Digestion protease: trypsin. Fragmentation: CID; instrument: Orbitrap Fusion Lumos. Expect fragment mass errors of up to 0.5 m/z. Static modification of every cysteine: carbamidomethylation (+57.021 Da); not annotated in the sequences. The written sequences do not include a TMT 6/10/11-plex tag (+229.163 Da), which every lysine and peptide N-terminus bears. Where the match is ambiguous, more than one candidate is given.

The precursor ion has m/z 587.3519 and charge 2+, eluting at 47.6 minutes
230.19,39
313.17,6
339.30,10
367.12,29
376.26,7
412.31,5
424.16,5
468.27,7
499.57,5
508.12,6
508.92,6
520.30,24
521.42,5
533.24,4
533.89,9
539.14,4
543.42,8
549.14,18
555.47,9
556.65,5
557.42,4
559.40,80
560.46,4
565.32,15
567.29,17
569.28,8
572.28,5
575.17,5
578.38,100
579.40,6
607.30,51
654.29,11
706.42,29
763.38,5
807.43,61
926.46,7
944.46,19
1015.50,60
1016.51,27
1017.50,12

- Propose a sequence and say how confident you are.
  HTVSGSK (0.98)

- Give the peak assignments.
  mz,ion
339.30,a1
367.12,b1
376.26,y1
468.27,b2
520.30,y3
521.42,y3 13C
567.29,b3
578.38,p-H2O(2+)
607.30,y4
654.29,b4
706.42,y5
807.43,y6

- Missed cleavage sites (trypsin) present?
  None were missed.